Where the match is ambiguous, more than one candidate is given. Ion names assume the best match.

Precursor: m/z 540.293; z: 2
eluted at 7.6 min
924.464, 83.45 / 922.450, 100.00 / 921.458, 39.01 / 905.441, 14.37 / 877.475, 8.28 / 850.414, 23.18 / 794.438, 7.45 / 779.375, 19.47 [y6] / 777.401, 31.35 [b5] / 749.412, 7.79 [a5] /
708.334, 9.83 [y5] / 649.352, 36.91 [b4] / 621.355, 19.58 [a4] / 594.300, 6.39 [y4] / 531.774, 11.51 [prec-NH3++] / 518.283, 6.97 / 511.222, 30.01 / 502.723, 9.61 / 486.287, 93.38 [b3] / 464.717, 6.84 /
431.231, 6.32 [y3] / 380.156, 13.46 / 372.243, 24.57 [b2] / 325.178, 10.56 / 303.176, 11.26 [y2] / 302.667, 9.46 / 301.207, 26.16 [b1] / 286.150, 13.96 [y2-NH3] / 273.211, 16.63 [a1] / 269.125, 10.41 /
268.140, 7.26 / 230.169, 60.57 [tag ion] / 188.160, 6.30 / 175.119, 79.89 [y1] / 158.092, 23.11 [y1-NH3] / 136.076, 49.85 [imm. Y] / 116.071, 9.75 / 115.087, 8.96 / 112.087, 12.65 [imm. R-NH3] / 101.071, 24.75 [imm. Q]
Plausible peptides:
  [TMT6plex]-AANYQQR (0.99)
Chemical formula: C43[13C]4H75N14[15N]O14
Matched intensity: 59%
Bond coverage: 6 of 6
Organism: Gallus gallus
Observed mass: 1078.571 Da

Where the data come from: The sample derives from Gallus gallus. Conditions of this sample: strain: specific-pathogen-free chicken; material: bursa of Fabricius; fraction: 5. Cleaved with trypsin. The instrument was Q Exactive Plus, and the fragmentation method was HCD.